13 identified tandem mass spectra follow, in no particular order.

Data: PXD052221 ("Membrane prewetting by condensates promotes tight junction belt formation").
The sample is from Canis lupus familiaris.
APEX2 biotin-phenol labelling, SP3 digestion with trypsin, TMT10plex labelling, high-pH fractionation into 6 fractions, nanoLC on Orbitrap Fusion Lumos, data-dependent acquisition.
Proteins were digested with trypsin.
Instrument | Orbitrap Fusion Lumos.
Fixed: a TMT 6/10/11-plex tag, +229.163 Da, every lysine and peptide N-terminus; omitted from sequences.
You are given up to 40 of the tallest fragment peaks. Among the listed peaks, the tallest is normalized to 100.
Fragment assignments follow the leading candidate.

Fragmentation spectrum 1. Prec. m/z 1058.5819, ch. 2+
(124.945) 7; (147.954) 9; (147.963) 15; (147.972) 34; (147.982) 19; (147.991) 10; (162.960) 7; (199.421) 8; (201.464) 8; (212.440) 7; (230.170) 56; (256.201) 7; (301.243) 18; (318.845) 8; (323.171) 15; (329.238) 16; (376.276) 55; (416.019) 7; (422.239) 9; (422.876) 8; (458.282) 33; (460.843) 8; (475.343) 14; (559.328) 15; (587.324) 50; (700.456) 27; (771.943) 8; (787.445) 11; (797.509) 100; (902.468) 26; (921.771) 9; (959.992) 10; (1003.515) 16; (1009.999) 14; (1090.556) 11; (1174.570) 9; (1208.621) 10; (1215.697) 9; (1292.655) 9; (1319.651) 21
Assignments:
- whole tag, 230.170
- a1, 301.243
- QPP internal, 323.171
- b1, 329.238
- y1, 376.276
- PPQV internal, 422.239
- b2, 458.282
- y2, 475.343
- a3, 559.328
- b3, 587.324
- y4, 700.456
- b5, 787.445
- y5, 797.509
- b6, 902.468
- b7, 1003.515
- b8, 1090.556
- b10, 1319.651
Ranked matches:
1) VEEISDTSTQPPQVK, probability 0.99
Mods: only the fixed ones
Elemental formula: C86[13C]8H156N20[15N]2O32
Monoisotopic mass: 2115.1465 Da

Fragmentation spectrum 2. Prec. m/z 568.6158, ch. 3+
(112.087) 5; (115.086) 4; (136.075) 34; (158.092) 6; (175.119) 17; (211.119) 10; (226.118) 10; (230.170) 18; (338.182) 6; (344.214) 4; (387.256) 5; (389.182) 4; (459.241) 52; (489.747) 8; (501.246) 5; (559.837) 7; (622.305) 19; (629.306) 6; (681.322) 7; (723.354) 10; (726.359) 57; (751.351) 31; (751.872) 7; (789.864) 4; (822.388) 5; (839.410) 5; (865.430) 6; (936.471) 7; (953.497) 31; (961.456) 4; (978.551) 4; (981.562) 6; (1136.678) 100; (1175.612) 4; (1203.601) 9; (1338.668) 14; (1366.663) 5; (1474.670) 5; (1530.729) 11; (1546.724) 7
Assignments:
- imm. R-NH3, 112.087
- imm. Y, 136.075
- y1-NH3, 158.092
- y1, 175.119
- PQ internal, 226.118
- whole tag, 230.170
- y2, 338.182
- b1, 344.214
- PQY internal, 389.182
- b2, 459.241
- b6^2+, 489.747
- y3, 501.246
- b3, 622.305
- y4, 629.306
- a4, 723.354
- y5, 726.359
- b4, 751.351
- b5, 822.388
- y6-NH3, 865.430
- y7-NH3, 936.471
- y7, 953.497
- b6-NH3, 961.456
- b8, 1203.601
- a9, 1338.668
- b9, 1366.663
Ranked matches:
1) NDYEARPQYYR, probability 0.99
Mods: only the fixed ones
Elemental formula: C73[13C]4H111N20[15N]O23
Monoisotopic mass: 1702.8266 Da

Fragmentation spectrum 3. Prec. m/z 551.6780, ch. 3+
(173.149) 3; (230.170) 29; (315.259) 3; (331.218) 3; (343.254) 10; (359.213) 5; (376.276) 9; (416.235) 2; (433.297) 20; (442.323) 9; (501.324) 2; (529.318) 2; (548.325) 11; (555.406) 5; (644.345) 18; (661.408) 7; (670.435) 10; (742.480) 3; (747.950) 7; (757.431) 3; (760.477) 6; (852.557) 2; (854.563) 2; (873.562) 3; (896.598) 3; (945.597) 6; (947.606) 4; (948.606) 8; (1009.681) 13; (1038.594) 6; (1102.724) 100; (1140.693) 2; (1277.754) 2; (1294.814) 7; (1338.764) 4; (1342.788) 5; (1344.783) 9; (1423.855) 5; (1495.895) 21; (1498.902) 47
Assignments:
- whole tag, 230.170
- a1, 331.218
- b1, 359.213
- y1, 376.276
- b2, 416.235
- a3, 501.324
- b3, 529.318
- b4, 644.345
- b5, 757.431
- y3, 896.598
- y4, 1009.681
- b7, 1277.754
- y7, 1294.814
Ranked matches:
1) EGLDIYKK, probability 0.99
Mods: only the fixed ones
Elemental formula: C68[13C]12H132N13[15N]3O20
Monoisotopic mass: 1652.0117 Da

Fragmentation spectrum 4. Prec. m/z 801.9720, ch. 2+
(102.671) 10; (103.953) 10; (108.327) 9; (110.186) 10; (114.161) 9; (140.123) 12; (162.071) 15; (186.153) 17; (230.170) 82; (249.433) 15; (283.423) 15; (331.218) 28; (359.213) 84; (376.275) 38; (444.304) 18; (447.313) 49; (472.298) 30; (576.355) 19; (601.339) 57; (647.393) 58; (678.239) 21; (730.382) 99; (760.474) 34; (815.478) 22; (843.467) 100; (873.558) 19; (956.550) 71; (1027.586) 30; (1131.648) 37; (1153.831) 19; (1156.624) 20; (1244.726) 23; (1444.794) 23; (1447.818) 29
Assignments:
- whole tag, 230.170
- a1, 331.218
- b1, 359.213
- y1, 376.275
- a2, 444.304
- y2, 447.313
- b2, 472.298
- y3, 576.355
- b3, 601.339
- y4, 647.393
- b4, 730.382
- y5, 760.474
- b5, 843.467
- y6, 873.558
- b6, 956.550
- b7, 1027.586
- y8, 1131.648
- b8, 1156.624
- y9, 1244.726
Ranked matches:
1) EIEELLAEAK, probability 0.99
Mods: only the fixed ones
Elemental formula: C66[13C]8H125N13[15N]2O23
Monoisotopic mass: 1601.9282 Da

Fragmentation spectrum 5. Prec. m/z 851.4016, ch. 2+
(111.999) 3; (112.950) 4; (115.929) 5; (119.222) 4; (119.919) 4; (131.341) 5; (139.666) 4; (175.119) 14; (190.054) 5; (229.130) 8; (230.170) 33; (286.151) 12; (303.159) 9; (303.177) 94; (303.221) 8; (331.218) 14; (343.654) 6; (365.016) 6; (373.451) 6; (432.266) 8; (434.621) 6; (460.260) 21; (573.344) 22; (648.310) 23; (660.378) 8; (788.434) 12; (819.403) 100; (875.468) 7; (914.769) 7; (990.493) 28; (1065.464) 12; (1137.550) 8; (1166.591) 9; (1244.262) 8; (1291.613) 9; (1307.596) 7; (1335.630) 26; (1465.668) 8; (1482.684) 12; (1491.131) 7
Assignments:
- y1, 175.119
- whole tag, 230.170
- y2-NH3, 286.151
- y2, 303.177
- a1, 303.221
- b1, 331.218
- a2, 432.266
- b2, 460.260
- b3, 573.344
- y5-CH4SO, 648.310
- b4, 660.378
- b5, 788.434
- p-CH4SO^2+, 819.403
- b6, 875.468
- b7, 990.493
- y9-CH4SO, 1065.464
- b10-CH4SO, 1335.630
Ranked matches:
1) TELSQSDM[Oxidation]FDQR, probability 0.99
Mods: oxidation on M8
Elemental formula: C67[13C]4H113N18[15N]O27S
Monoisotopic mass: 1700.7879 Da

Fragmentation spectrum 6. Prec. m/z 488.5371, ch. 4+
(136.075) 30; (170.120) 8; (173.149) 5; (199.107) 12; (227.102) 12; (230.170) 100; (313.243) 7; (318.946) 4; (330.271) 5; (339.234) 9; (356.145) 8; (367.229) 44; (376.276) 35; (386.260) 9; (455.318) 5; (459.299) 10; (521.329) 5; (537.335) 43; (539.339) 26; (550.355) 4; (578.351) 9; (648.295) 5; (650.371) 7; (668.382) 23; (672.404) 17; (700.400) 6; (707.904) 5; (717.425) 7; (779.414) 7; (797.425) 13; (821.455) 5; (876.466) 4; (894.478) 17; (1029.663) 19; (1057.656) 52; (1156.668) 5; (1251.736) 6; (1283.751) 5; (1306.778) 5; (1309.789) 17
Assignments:
- imm. Y, 136.075
- PE-CO internal, 199.107
- PE internal, 227.102
- whole tag, 230.170
- a1, 339.234
- PEE internal, 356.145
- b1, 367.229
- y1, 376.276
- KP internal, 455.318
- y2-H2O, 521.329
- b3, 537.335
- y2, 539.339
- GYK internal, 578.351
- y3-H2O, 650.371
- y3, 668.382
- a4, 672.404
- b4, 700.400
- y7^2+, 707.904
- y4-H2O, 779.414
- y4, 797.425
- y5-H2O, 876.466
- y5, 894.478
- a5, 1029.663
- b5, 1057.656
- y6, 1251.736
- b7, 1283.751
Ranked matches:
1) HLGYKPEEYK, probability 0.99
Mods: only the fixed ones
Elemental formula: C83[13C]12H146N17[15N]3O23
Monoisotopic mass: 1950.1183 Da

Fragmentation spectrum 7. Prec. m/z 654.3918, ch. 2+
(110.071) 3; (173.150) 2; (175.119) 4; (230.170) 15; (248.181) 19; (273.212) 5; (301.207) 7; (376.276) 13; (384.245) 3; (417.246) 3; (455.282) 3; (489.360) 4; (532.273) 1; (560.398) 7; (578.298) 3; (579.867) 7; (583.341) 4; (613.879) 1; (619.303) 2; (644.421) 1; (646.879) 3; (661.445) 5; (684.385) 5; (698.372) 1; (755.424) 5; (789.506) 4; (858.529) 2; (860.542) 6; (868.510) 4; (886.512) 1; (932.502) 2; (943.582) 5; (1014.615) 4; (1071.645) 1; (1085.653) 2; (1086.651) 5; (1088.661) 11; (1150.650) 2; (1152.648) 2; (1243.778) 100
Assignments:
- whole tag, 230.170
- a1, 273.212
- b1, 301.207
- y1, 376.276
- b2-CH4SO, 384.245
- b3-CH4SO, 455.282
- y2, 489.360
- y3, 560.398
- b4-CH4SO, 583.341
- y4-NH3, 644.421
- y4, 661.445
- b5-CH4SO, 684.385
- b6-CH4SO, 755.424
- y5, 789.506
- y6, 860.542
- b7-CH4SO, 868.510
- b7, 932.502
- y7-CH4SO, 943.582
Ranked matches:
1) AM[Oxidation]AQTAIK, probability 0.99
Mods: oxidation on M2
Elemental formula: C51[13C]8H104N12[15N]2O16S
Monoisotopic mass: 1306.7685 Da

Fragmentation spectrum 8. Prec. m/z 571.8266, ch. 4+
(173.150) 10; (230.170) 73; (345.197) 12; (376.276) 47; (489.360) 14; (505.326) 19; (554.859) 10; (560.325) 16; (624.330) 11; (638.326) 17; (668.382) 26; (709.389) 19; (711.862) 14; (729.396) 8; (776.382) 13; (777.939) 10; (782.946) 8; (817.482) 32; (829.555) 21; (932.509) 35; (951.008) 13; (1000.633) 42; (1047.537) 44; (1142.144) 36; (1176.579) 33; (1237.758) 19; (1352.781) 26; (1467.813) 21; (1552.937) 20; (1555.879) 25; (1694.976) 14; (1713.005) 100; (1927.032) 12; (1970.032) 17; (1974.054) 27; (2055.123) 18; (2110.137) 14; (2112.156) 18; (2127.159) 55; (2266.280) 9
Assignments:
- whole tag, 230.170
- b1, 345.197
- y1, 376.276
- y4^2+, 505.326
- y5^2+, 554.859
- b7^2+, 638.326
- y7-NH3^2+, 668.382
- b8^2+, 711.862
- b9^2+, 776.382
- b3, 817.482
- b4, 932.509
- b5, 1047.537
- b6, 1176.579
- y6, 1237.758
- y7, 1352.781
- y8, 1467.813
Ranked matches:
1) DKDDDEVFEKK, probability 0.99
Mods: only the fixed ones
Elemental formula: C90[13C]16H170N18[15N]4O32
Monoisotopic mass: 2283.2770 Da

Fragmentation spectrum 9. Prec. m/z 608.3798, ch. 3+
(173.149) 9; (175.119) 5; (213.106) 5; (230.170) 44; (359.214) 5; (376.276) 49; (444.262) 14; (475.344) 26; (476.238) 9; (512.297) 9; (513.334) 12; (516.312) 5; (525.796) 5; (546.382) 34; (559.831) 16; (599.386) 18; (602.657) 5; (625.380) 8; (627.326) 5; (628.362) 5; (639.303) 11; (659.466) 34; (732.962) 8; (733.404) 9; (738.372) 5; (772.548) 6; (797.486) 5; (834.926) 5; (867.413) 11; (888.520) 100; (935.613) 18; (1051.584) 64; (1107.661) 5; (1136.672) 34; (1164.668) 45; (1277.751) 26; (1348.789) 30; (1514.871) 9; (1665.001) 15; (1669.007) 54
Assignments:
- whole tag, 230.170
- b1, 359.214
- y1, 376.276
- y2, 475.344
- y3, 546.382
- y4, 659.466
- y9^2+, 732.962
- y5, 772.548
- b4, 888.520
- y6, 935.613
- b5, 1051.584
- y8, 1107.661
- a6, 1136.672
- b6, 1164.668
- b7, 1277.751
- b8, 1348.789
Ranked matches:
1) EKGDYILAVK, probability 0.99
Mods: only the fixed ones
Elemental formula: C76[13C]12H146N15[15N]3O22
Monoisotopic mass: 1822.1173 Da

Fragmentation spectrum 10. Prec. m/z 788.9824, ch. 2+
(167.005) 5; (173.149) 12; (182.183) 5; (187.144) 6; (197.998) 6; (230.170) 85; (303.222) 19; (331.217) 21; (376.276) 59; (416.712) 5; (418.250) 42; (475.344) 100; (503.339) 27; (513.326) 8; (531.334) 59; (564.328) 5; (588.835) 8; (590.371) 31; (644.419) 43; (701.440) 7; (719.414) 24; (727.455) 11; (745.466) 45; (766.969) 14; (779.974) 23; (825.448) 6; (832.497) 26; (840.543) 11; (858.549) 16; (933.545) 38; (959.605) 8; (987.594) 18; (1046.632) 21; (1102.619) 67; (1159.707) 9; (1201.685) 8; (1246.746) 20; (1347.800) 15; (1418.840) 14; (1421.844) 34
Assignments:
- whole tag, 230.170
- a1, 303.222
- b1, 331.217
- y1, 376.276
- b2, 418.250
- y2, 475.344
- a3, 503.339
- b3-H2O, 513.326
- b3, 531.334
- y3, 590.371
- b4, 644.419
- y4, 719.414
- b5-H2O, 727.455
- b5, 745.466
- p-H2O^2+, 779.974
- y5, 832.497
- b6-H2O, 840.543
- b6, 858.549
- y6, 933.545
- b7, 987.594
- y7, 1046.632
- b8, 1102.619
- y8, 1159.707
- b9, 1201.685
- y9, 1246.746
Ranked matches:
1) TSLLTLEDVK, probability 0.99
Mods: only the fixed ones
Elemental formula: C65[13C]8H127N13[15N]2O22
Monoisotopic mass: 1575.9489 Da

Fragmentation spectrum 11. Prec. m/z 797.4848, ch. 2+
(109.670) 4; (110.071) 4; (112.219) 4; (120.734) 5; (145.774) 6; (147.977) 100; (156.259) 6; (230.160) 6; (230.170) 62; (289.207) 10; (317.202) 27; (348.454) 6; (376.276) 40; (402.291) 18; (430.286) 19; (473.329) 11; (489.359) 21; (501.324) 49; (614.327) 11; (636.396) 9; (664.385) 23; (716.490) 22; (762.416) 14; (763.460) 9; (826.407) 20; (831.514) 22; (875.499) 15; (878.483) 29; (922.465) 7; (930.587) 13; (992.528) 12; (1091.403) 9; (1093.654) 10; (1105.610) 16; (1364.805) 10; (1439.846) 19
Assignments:
- whole tag, 230.170
- a1, 289.207
- b1, 317.202
- y1, 376.276
- a2, 402.291
- b2, 430.286
- a3, 473.329
- y2, 489.359
- b3, 501.324
- a4, 636.396
- b4, 664.385
- y4, 716.490
- b5, 763.460
- y5, 831.514
- b6, 878.483
- y6, 930.587
- b7, 992.528
- y7, 1093.654
- b8, 1105.610
Ranked matches:
1) SLAYVDNILK, probability 0.99
Mods: only the fixed ones
Elemental formula: C68[13C]8H126N14[15N]2O20
Monoisotopic mass: 1592.9543 Da

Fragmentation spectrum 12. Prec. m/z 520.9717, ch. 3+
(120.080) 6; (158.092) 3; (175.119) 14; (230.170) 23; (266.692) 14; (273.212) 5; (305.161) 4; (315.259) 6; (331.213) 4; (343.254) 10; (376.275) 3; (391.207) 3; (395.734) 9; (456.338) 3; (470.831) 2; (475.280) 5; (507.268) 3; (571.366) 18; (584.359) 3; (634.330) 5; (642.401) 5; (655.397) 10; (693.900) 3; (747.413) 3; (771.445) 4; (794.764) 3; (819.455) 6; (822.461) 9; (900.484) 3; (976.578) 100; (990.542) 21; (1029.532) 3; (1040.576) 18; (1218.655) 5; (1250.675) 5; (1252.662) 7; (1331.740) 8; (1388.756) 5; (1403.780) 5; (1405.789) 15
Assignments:
- y1-NH3, 158.092
- y1, 175.119
- whole tag, 230.170
- y2^2+, 266.692
- a1, 315.259
- y3^2+, 331.213
- b1, 343.254
- y4^2+, 395.734
- b2, 456.338
- b3, 571.366
- b4, 642.401
- b8^2+, 693.900
- b5, 771.445
- b6, 900.484
- y6, 990.542
- b7, 1029.532
- y8, 1218.655
Ranked matches:
1) LIDAEEEKR, probability 0.99
Mods: only the fixed ones
Elemental formula: C62[13C]8H119N15[15N]2O22
Monoisotopic mass: 1559.8925 Da

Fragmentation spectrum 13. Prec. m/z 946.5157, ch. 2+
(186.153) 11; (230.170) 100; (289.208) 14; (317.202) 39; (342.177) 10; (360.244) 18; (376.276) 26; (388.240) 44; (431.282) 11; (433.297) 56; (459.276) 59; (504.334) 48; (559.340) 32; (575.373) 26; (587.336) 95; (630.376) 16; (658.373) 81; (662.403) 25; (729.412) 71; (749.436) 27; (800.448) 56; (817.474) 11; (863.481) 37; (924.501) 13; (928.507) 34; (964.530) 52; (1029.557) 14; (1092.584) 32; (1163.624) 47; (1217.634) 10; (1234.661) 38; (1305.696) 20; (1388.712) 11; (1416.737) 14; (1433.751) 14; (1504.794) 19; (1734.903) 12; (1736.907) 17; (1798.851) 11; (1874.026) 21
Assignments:
- whole tag, 230.170
- a1, 289.208
- b1, 317.202
- AAQA internal, 342.177
- a2, 360.244
- y1, 376.276
- b2, 388.240
- a3, 431.282
- y2, 433.297
- b3, 459.276
- y3, 504.334
- a4, 559.340
- y4, 575.373
- b4, 587.336
- a5, 630.376
- b5, 658.373
- y5, 662.403
- b6, 729.412
- y6, 749.436
- b7, 800.448
- y7, 863.481
- b8, 928.507
- y8, 964.530
- b9, 1029.557
- y9, 1092.584
- y10, 1163.624
- y11-NH3, 1217.634
- y11, 1234.661
- y12, 1305.696
- y13-NH3, 1416.737
- y13, 1433.751
- y14, 1504.794
Ranked matches:
1) SAAQAAAQTNSSAAGK, probability 0.99
Mods: only the fixed ones
Elemental formula: C72[13C]8H136N22[15N]2O28
Monoisotopic mass: 1891.0165 Da